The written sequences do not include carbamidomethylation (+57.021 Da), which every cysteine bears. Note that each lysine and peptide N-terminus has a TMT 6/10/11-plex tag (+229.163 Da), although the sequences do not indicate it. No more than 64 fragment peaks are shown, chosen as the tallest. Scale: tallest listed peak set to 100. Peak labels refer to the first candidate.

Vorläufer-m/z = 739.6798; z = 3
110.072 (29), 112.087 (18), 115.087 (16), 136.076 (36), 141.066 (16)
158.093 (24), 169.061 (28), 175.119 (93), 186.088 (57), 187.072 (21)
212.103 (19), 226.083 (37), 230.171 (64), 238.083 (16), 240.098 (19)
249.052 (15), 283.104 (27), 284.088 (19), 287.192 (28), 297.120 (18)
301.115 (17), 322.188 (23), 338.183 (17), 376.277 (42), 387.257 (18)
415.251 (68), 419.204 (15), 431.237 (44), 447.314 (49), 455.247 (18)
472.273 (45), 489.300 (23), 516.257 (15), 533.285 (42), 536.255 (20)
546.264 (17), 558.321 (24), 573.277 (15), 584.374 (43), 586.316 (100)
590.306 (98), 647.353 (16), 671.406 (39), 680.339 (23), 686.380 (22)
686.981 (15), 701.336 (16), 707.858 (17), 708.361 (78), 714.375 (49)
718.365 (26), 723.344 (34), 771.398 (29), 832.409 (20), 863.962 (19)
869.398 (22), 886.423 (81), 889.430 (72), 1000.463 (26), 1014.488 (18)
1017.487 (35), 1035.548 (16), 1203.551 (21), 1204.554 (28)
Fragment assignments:
  175.119 y1
  322.188 y2
  533.285 y4
  590.306 y5
  718.365 y6
  832.409 y7
  889.430 y8
  1017.487 y9
  1203.551 y11
  287.192 b1
  415.251 b2
  472.273 b3
  586.316 b4
  714.375 b5
  771.398 b6
  886.423 b7
  1014.488 b8
  158.093 y1-NH3
  419.204 y3-NH3
  516.257 y4-NH3
  573.277 y5-NH3
  701.336 y6-NH3
  1000.463 y9-NH3
  455.247 b3-NH3
  869.398 b7-NH3
  387.257 a2
  558.321 a4
  686.380 a5
  169.061 internal GE-H2O
  186.088 internal QG
  187.072 internal GE
  212.103 internal PN
  301.115 internal QGD
  112.087 imm R-NH3
  230.171 tag ion
  1204.554 y11 isotope
Candidate peptides:
  GQGNQGDQGEQGNQGPNFR | 0.99
Molecular formula: C86[13C]4H138N31[15N]O34
Precursor error: +0.8 ppm
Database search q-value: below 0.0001
Stretches of unproven order: G9-E10, P16-N17

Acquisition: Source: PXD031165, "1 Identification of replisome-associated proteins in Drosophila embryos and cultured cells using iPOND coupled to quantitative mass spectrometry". Species sampled: Drosophila melanogaster. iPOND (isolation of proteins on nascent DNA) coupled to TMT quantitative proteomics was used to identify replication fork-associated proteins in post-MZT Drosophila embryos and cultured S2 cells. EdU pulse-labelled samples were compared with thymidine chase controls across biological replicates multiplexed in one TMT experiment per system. The peptides result from digestion with trypsin. Fragmentation: HCD.